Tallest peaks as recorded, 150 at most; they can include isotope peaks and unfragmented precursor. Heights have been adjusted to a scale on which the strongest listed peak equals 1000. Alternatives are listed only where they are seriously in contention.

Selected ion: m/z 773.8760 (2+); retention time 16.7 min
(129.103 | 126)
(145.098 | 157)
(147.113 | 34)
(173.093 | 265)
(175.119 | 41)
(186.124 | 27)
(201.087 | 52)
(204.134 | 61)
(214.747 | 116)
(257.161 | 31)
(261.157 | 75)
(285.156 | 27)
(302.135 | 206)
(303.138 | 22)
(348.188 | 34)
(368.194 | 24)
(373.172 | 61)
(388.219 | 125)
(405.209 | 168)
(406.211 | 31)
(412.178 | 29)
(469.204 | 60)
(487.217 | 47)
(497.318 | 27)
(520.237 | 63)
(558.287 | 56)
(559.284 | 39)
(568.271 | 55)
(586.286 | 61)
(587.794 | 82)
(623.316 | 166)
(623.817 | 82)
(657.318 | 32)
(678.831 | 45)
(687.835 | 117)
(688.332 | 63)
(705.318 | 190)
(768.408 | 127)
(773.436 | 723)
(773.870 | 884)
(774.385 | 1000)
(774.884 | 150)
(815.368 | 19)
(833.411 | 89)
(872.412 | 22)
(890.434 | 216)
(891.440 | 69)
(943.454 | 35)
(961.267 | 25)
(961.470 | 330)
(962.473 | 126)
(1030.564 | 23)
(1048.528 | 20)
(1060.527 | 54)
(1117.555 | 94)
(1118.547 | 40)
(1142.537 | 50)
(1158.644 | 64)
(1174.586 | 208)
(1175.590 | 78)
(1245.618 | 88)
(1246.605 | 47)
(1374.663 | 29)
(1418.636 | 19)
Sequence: TAEAGGVAGKGQDGSGGK (99%)
Elemental formula: C61H103N21O26; Monoisotopic mass: 1545.7383 Da; Error: -0.6 ppm; Share of listed intensity explained: 52%; Backbone bonds with an ion: 15 of 17; Measured neutral mass: 1545.737 Da
Labelled peaks:
129.103,y1-H2O
145.098,a2
147.113,y1
173.093,b2
186.124,y2-H2O
201.087,int. AE
204.134,y2
257.161,int. AGK
261.157,y3
285.156,int. AGGV
302.135,b3
303.138,b3 M+1
348.188,y4
373.172,b4
405.209,y5
406.211,y5 M+1
469.204,b6-H2O
487.217,b6
520.237,y6
558.287,a7
559.284,y13++
568.271,b7-H2O
586.286,b7
587.794,y14++
623.316,y15++
623.817,y15++ M+1
657.318,b8
678.831,y16-H2O++
687.835,y16++
688.332,y16++ M+1
705.318,y8
833.411,y9
890.434,y10
891.440,y10 M+1
943.454,y11-H2O
961.470,y11
962.473,y11 M+1
1117.555,y13
1142.537,b13
1174.586,y14
1175.590,y14 M+1
1245.618,y15
1374.663,y16

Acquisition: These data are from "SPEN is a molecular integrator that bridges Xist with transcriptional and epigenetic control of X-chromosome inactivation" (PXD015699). The sample was taken from Mus musculus. Digested with trypsin. Acquisition: HCD on Q Exactive HF-X.